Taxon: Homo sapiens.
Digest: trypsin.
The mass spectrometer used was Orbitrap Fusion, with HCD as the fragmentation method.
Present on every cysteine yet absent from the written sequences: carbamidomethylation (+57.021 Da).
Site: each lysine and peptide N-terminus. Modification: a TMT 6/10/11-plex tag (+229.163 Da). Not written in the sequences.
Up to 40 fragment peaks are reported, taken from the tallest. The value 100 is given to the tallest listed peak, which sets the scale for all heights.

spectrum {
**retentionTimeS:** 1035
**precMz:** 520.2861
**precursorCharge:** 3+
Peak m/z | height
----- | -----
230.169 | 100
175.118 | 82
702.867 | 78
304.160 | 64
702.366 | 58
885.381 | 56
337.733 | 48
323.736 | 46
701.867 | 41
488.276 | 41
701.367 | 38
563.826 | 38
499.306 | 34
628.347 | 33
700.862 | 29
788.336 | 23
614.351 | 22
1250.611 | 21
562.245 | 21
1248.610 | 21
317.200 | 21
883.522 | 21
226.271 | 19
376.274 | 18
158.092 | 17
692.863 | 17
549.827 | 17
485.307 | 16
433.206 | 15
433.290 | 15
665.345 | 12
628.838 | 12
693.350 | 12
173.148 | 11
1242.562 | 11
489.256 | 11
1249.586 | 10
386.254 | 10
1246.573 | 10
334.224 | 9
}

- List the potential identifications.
  SKPPEEEER
Estimated confidence: 99%
Not ruled out: -

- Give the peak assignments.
  - 158.092: y1-NH3
- 175.118: y1
- 230.169: tag ion
- 304.160: y2
- 317.200: b1
- 337.733: b2²⁺
- 386.254: b3²⁺
- 433.206: y3
- 499.306: b5²⁺
- 562.245: y4
- 563.826: b6²⁺
- 628.347: b7²⁺
- 692.863: b8²⁺
- 788.336: y6
- 885.381: y7

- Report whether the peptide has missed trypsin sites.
  Count: 0.

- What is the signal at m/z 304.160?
  m/z 304.160 represents y2, namely the last 2 residues (ER), charge 1+.

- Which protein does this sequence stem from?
  Integrator complex subunit 13 (INTS13, Q9NVM9), residues 562 to 570.